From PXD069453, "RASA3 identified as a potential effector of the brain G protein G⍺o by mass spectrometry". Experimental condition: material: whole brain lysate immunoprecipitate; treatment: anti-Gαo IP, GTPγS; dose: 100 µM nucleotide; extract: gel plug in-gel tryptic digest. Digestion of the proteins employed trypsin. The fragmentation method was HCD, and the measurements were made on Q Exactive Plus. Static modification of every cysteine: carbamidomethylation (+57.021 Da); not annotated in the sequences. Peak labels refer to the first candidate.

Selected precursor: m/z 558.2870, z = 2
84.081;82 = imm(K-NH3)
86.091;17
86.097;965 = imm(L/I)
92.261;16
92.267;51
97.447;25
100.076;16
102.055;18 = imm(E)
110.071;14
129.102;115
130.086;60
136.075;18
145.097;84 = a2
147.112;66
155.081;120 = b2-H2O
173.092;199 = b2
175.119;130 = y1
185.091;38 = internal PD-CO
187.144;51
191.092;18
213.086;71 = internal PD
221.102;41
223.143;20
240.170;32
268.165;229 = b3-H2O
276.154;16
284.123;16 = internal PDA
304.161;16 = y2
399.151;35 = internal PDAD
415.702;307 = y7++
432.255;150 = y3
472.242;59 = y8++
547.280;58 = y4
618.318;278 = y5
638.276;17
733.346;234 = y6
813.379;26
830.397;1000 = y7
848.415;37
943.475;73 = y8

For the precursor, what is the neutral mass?
The value is 1114.559 Da, the product of (m/z − 1.00728) and 2.

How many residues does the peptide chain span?
Length: 10 residues.

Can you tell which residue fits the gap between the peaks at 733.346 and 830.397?
The two peaks differ by 97.051; this matches proline (P), residue mass 97.053.

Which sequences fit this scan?
ATLPDADKER
P(correct): 0.99

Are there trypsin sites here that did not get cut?
Missed sites: 1, after K8.

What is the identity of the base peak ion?
The peak at m/z 830.397 belongs to y7, i.e. the last 7 residues (PDADKER), charge 1+.

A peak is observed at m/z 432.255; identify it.
The peak at m/z 432.255 is the ion y3, which here means the last 3 residues (KER), charge 1+.